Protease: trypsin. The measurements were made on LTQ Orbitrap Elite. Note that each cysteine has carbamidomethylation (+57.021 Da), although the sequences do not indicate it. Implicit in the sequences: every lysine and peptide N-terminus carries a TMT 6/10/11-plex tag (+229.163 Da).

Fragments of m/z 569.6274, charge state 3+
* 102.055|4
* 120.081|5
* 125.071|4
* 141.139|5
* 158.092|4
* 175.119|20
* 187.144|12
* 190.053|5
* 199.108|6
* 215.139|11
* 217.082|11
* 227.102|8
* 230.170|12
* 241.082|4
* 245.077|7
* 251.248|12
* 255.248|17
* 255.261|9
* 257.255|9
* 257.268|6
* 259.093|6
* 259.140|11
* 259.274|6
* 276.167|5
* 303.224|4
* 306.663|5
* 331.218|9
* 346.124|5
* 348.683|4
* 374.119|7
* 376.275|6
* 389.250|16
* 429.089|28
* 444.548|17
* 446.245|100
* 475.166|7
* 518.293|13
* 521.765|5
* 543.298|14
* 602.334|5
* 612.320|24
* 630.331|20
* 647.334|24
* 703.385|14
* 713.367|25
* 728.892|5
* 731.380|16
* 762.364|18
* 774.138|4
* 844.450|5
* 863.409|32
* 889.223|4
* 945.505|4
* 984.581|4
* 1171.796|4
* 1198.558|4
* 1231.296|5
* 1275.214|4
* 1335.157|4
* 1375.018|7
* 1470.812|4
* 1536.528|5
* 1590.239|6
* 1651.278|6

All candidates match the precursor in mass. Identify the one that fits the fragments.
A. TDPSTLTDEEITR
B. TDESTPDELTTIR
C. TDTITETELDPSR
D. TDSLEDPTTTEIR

A (TDPSTLTDEEITR). Per candidate, the matched b and y ions number 13 for A, 4 for B, 3 for C and 4 for D.

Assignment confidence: secure, 99%
Labelled peaks:
immonium E 102.055
y1-NH3 158.092
y1 175.119
internal TL-CO 187.144
internal TL 215.139
internal TD 217.082
cleaved tag 230.170
internal EE-H2O 241.082
internal DE 245.077
internal EE 259.093
y2-NH3 259.140
y2 276.167
a1 303.224
b1 331.218
internal TDE 346.124
internal DEE 374.119
y3 389.250
b2 446.245
internal TDEE 475.166
y4 518.293
b3 543.298
a4 602.334
b4-H2O 612.320
b4 630.331
y5 647.334
a5 703.385
b5-H2O 713.367
b5 731.380
y6 762.364
y7 863.409
b7 945.505